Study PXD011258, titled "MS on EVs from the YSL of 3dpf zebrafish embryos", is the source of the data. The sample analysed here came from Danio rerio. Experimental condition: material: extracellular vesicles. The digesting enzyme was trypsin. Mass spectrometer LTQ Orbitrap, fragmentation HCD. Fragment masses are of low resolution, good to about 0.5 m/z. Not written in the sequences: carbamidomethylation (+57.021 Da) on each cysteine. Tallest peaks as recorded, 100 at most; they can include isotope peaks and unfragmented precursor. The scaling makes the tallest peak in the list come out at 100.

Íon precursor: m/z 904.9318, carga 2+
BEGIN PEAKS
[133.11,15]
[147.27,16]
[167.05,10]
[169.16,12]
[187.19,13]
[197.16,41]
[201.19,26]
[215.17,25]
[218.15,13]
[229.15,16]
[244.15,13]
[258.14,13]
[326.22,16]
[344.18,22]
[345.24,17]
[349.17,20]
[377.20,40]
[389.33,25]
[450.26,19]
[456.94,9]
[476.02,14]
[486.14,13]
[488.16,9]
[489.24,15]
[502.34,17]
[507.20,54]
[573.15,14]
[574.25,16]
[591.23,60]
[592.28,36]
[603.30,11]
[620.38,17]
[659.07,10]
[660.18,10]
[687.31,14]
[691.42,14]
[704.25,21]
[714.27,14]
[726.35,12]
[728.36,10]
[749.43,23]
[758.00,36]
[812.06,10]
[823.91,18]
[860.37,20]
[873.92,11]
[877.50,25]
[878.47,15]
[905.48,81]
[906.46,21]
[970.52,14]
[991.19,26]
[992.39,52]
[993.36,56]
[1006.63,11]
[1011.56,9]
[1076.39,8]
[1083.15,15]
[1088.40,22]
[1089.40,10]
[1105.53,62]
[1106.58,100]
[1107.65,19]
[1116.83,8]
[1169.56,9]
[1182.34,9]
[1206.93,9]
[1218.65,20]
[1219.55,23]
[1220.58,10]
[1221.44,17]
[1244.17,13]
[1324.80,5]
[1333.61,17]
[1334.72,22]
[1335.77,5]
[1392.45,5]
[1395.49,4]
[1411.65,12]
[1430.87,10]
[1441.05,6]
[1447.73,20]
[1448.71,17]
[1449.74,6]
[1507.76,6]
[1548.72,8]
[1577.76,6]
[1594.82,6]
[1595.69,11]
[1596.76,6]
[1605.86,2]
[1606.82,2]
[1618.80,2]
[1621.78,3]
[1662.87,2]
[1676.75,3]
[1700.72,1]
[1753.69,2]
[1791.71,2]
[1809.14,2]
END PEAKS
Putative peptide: (+42.01)-ATFNDILDQEIGTSDK
Estimated confidence: 85%
Molecular formula: C77H121N19O31
Theoretical neutral mass: 1807.8476 Da
Matched intensity: 40%
Backbone bonds with an ion: 13 of 15
Protein match: Apolipoprotein Bb, tandem duplicate 1 isoform X1 (apobb.1, A0A8M2B7H0)
Residues: 1160-1175
Protein's organism: Danio rerio
Labelled peaks: [(147.27, "y1"), (349.17, "y3"), (450.26, "y4"), (507.20, "y5"), (620.38, "y6"), (749.43, "y7"), (877.50, "y8"), (992.39, "y9"), (1105.53, "y10"), (1218.65, "y11"), (1333.61, "y12"), (1447.73, "y13"), (1594.82, "y14"), (215.17, "b2"), (476.02, "b4"), (591.23, "b5"), (704.25, "b6"), (1662.87, "b15"), (244.15, "y2-H2O"), (489.24, "y5-H2O"), (603.30, "y6-NH3"), (860.37, "y8-NH3"), (1577.76, "y14-NH3"), (197.16, "b2-H2O"), (344.18, "b3-H2O"), (573.15, "b5-H2O"), (574.25, "b5-NH3"), (687.31, "b6-NH3"), (187.19, "a2"), (878.47, "y8 iso1"), (1448.71, "y13 iso1")]